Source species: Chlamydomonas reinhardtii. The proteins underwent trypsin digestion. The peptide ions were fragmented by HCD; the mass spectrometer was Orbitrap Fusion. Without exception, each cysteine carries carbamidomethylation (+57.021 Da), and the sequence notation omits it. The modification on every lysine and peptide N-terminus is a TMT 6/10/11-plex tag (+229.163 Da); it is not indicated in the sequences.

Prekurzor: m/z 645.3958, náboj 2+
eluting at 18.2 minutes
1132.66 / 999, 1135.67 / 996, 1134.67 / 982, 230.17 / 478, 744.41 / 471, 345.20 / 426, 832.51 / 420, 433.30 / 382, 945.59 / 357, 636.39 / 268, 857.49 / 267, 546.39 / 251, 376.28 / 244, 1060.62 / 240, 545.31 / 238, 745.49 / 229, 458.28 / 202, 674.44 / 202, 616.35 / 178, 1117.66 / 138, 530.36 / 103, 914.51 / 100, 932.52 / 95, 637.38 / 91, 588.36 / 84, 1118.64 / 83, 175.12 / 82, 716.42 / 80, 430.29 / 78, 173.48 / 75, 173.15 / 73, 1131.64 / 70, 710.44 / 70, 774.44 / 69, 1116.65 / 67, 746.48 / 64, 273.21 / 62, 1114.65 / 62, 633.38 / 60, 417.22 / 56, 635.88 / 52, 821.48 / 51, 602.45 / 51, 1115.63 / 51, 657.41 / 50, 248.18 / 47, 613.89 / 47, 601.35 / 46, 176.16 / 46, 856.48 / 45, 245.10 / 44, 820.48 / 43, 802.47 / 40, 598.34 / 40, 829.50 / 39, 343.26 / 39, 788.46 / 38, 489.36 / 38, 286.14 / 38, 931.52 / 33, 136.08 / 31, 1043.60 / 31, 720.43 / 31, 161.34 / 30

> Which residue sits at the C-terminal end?
The residue is lysine (K).

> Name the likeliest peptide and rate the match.
DLSAQLGK
Probability correct: 0.99

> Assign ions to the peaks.
  230.17 cleaved tag
  345.20 b1
  376.28 y1
  430.29 a2
  433.30 y2
  458.28 b2
  545.31 b3
  546.39 y3
  588.36 a4
  598.34 b4-H2O
  616.35 b4
  636.39 parent-H2O^2+
  657.41 y4-NH3
  674.44 y4
  716.42 a5
  744.41 b5
  829.50 a6
  832.51 y6
  857.49 b6
  914.51 b7
  945.59 y7